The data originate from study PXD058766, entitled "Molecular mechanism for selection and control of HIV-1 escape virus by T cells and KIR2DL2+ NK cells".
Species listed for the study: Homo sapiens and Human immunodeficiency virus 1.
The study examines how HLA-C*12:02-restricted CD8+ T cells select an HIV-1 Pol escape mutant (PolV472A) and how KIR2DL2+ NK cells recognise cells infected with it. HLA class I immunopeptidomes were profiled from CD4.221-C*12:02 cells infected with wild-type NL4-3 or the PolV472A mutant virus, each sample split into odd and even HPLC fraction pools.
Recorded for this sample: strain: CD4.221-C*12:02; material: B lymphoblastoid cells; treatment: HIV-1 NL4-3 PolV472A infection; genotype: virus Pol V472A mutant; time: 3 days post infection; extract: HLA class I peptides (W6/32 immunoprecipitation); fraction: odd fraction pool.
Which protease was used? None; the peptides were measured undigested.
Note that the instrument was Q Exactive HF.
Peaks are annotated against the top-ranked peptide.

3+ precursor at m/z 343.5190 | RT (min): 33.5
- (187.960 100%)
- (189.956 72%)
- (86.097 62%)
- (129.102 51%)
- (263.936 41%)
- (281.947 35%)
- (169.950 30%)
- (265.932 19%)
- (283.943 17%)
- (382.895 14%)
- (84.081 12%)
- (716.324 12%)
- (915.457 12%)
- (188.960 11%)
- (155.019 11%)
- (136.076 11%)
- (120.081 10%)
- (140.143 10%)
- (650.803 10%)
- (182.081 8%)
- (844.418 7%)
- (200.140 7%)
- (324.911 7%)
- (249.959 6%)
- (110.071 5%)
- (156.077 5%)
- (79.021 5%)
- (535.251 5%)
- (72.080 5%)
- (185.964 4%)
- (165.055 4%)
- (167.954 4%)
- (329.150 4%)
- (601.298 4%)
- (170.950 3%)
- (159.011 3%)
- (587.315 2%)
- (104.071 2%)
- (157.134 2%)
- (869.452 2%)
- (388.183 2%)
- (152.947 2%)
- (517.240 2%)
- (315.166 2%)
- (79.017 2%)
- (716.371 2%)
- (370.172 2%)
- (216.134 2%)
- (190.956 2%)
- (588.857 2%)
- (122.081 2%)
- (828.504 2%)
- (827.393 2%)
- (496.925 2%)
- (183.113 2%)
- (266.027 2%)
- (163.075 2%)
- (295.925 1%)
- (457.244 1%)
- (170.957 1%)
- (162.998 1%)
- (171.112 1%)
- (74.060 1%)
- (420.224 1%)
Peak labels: Imm-K-NH3 (84.081) | Imm-L/I (86.097) | Imm-F (120.081) | Imm-Y (136.076) | a2 (157.134) | y1 (182.081) | y2 (329.150) | y3 (457.244) | y5 (601.298) | y6 (716.324) | y7-NH3 (827.393) | y7 (844.418) | y8 (915.457)
Proposed peptides:
* LAKDGSKFY (99%)
Modified residues: none; Calculated mass: 1027.5338 Da; Precursor mass error: +1.3 ppm; Share of listed intensity explained: 22%; Bonds covered: 7 of 8; Protein: Peptidyl-prolyl cis-trans isomerase FKBP7 (FKBP7, Q9Y680); Protein's organism: Homo sapiens; Order taken from the database: G5-S6